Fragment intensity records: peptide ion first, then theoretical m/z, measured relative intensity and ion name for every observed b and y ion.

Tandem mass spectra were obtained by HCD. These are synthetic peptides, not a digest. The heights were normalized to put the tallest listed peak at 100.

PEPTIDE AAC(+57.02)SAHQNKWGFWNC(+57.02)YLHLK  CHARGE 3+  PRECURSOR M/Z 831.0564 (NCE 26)
(947.477 100) [y7]
(397.256 67) [y3]
(577.762 67) [b10^2]
(679.807 67) [b12^2]
(968.437 67) [b9]
(1015.994 67) [y15^2]
(1047.957 67) [b17^2]
(1095.029 67) [y17^2]
(1133.556 67) [y8]
(1337.646 67) [y10]
(260.197 33) [y2]
(598.240 33) [b6]
(606.272 33) [b11^2]
(1116.486 33) [b18^2]
(1175.044 33) [y18^2]

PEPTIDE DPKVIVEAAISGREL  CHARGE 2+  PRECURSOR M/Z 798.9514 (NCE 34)
(1157.652 100) [y11]
(1044.568 87) [y10]
(945.500 55) [y9]
(1256.721 53) [y12]
(440.250 48) [b4]
(816.457 44) [y8]
(341.182 38) [b3]
(745.420 25) [y7]
(561.299 20) [y5]
(213.087 18) [b2]
(741.438 18) [y14^2]
(553.334 15) [b5]
(674.383 15) [y6]
(474.267 9) [y4]
(692.912 7) [y13^2]
(652.403 6) [b6]
(1384.816 5) [y13]
(781.445 3) [b7]
(132.102 2) [y1]
(417.246 2) [y3]
(923.520 2) [b9]

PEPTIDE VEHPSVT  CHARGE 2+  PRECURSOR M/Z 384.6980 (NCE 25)
(120.066 100) [y1]
(649.330 41) [b6]
(366.177 40) [b3]
(550.262 30) [b5]
(275.635 10) [b5^2]
(403.219 10) [y4]
(110.071 8) [Imm-H]
(219.134 6) [y2]
(669.320 6) [y6]

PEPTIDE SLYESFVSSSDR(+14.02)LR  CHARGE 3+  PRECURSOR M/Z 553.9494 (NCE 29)
(730.362 100) [y12^2]
(584.309 34) [y10^2]
(648.831 32) [y11^2]
(201.123 11) [b2]
(540.793 6) [y9^2]
(467.259 4) [y8^2]
(417.725 3) [y7^2]
(458.320 3) [y3]
(175.119 2) [y1]
(364.187 2) [b3]
(229.664 1) [y3^2]
(786.904 1) [y13^2]

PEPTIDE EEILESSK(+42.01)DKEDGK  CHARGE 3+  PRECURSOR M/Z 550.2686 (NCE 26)
(639.315 100) [y11^2]
(582.773 87) [y10^2]
(518.251 57) [y9^2]
(695.857 39) [y12^2]
(204.134 13) [y2]
(259.092 11) [b2]
(474.735 8) [y8^2]
(1035.495 5) [y9]
(760.378 3) [y13^2]
(147.113 2) [y1]
(319.161 2) [y3]
(372.177 2) [b3]
(431.219 2) [y7^2]
(576.299 2) [y5]
(691.326 2) [y6]
(948.463 2) [y8]
(1164.538 2) [y10]

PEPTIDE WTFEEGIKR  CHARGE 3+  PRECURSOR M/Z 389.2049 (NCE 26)
(731.405 100) [y6]
(490.264 97) [y8^2]
(439.740 87) [y7^2]
(602.362 77) [y5]
(473.319 63) [y4]
(237.163 42) [y4^2]
(303.214 36) [y2]
(366.206 30) [y6^2]
(175.119 28) [y1]
(301.685 20) [y5^2]
(416.298 9) [y3]
(288.134 8) [b2]
(878.473 8) [y7]
(208.653 1) [y3^2]

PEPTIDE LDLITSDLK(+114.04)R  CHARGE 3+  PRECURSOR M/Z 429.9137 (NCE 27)
(833.448 100) [y6]
(732.400 53) [y5]
(229.118 50) [b2]
(342.202 29) [b3]
(645.368 26) [y4]
(417.257 16) [y2]
(530.341 16) [y3]
(946.532 14) [y7]
(473.769 9) [y7^2]
(175.119 8) [y1]
(455.286 5) [b4]
(587.825 5) [y9^2]
(366.704 4) [y5^2]
(265.674 3) [y3^2]
(758.393 3) [b7]
(323.188 2) [y4^2]

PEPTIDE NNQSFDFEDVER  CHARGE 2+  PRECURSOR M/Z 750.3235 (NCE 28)
(1143.495 100) [y9]
(909.395 62) [y7]
(1056.463 58) [y8]
(794.368 47) [y6]
(229.093 28) [b2]
(647.299 25) [y5]
(357.152 22) [b3]
(1271.554 21) [y10]
(518.257 20) [y4]
(403.230 17) [y3]
(175.119 13) [y1]
(304.162 12) [y2]
(444.184 10) [b4]
(636.281 3) [y10^2]
(572.251 2) [y9^2]
(706.279 2) [b6]

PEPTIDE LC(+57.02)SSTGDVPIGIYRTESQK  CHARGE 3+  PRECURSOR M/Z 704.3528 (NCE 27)
(919.468 100) [y17^2]
(274.122 30) [b2]
(646.354 29) [y11^2]
(875.952 28) [y16^2]
(695.888 21) [y12^2]
(781.912 21) [y14^2]
(832.436 20) [y15^2]
(1291.700 19) [y11]
(999.483 12) [y18^2]
(246.127 11) [y4^2]
(911.458 7) [y7]
(753.402 6) [y13^2]
(1081.564 6) [y9]
(361.154 5) [b3]
(147.113 3) [y1]
(362.203 3) [y3]
(1194.648 2) [y10]
(541.285 1) [y9^2]
(1390.769 1) [y12]

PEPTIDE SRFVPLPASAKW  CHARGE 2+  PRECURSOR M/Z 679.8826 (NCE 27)
(1026.573 100) [b10]
(700.414 65) [b6]
(333.192 29) [y2]
(955.536 28) [b9]
(490.277 23) [b4]
(659.351 23) [y6]
(868.504 23) [b8]
(869.488 18) [y8]
(1154.668 10) [b11]
(205.097 8) [y1]
(399.237 7) [b7^2]
(434.756 7) [b8^2]
(491.261 7) [y4]
(577.838 7) [b11^2]
(587.330 7) [b5]
(478.272 6) [b9^2]
(404.229 5) [y3]
(244.140 3) [b2]
(1115.625 3) [y10]
(391.209 2) [b3]
(797.467 2) [b7]
(513.790 1) [b10^2]
(562.298 1) [y5]
(968.556 1) [y9]

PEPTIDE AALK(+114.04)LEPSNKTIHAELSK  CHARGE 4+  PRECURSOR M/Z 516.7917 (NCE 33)
(662.865 100) [y12^2]
(442.245 42) [y12^3]
(614.338 24) [y11^2]
(547.309 22) [y5]
(684.367 22) [y6]
(783.928 20) [y14^2]
(143.081 19) [b2]
(641.362 19) [y16^3]
(898.499 19) [y8]
(234.145 15) [y2]
(797.452 15) [y7]
(147.113 12) [y1]
(498.303 11) [b4]
(570.822 11) [y10^2]
(603.667 11) [y15^3]
(611.388 11) [b5]
(727.386 10) [y13^2]
(347.229 9) [y3]
(476.271 9) [y4]
(342.687 8) [y6^2]
(256.166 7) [b3]
(740.430 7) [b6]
(449.753 5) [y8^2]
(513.801 5) [y9^2]
(1026.594 5) [y9]
(665.041 3) [y17^3]
(904.997 3) [y15^2]
(1140.637 3) [y10]
(1227.669 3) [y11]
(1324.722 3) [y12]
(249.655 2) [b4^2]

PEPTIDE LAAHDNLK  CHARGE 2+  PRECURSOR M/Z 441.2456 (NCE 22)
(349.185 100) [y6^2]
(697.363 69) [y6]
(185.128 59) [b2]
(384.704 58) [y7^2]
(147.113 37) [y1]
(374.240 36) [y3]
(508.251 30) [b5]
(735.378 23) [b7]
(626.326 21) [y5]
(489.267 18) [y4]
(256.166 17) [b3]
(313.666 17) [y5^2]
(622.294 17) [b6]
(768.400 17) [y7]
(260.197 16) [y2]